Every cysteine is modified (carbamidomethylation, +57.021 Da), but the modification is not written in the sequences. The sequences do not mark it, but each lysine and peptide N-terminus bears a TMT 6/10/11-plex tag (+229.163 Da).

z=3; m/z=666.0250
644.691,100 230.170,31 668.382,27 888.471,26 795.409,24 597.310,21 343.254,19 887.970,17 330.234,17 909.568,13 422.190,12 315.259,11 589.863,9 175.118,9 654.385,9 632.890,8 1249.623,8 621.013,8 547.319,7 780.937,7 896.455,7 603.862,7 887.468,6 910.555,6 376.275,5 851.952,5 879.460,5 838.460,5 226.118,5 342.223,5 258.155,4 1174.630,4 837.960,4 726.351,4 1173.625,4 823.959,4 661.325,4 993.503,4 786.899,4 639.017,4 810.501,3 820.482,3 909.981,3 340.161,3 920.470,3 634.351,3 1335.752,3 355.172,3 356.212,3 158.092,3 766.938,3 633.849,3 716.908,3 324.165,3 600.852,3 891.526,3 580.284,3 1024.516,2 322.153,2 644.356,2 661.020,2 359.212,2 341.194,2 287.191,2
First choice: LPSRPGAQGIEPQNM[Oxidation]R
Reliability: 0.99
Modified residues: oxidation on M15
Molecular formula: C81[13C]4H143N26[15N]O26S
Monoisotopic mass: 1995.0523 Da
Backbone bonds with an ion: 10 of 15
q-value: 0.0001
Precursor neutral mass: 1995.053 Da
Order not shown by the fragments: P2-R4, P5-G6, A7-G9
Labelled peaks: {"y1-NH3": 158.09, "y1": 175.12, "int(PGA)": 226.12, "cleaved tag": 230.17, "y2-CH4SO": 258.16, "a1": 315.26, "y2": 322.15, "int(PQN)": 340.16, "int(PSR)": 341.19, "b4 2+": 342.22, "b1": 343.25, "b9 2+": 547.32, "y10 2+": 580.28, "y5-CH4SO": 597.31, "b10 2+": 603.86, "p-CH4SO 3+": 644.69, "b11 2+": 668.38, "b12 2+": 716.91, "y6-CH4SO": 726.35, "b13 2+": 780.94, "b6-NH3": 820.48, "b14 2+": 837.96, "b14 2+ isotope": 838.46, "b7-NH3": 891.53, "y8-CH4SO": 896.46, "y9-CH4SO": 1024.52, "y12-CH4SO": 1249.62, "b11": 1335.75}

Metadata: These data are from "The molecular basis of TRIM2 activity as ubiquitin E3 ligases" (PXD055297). Species in the dataset: Homo sapiens and Mus musculus. Experimental condition: method: TMT isobaric labelling, high pH reversed-phase fractionation, nanoLC-MS/MS DDA; fraction: fraction 11. enzyme=trypsin. Fragmentation used: HCD.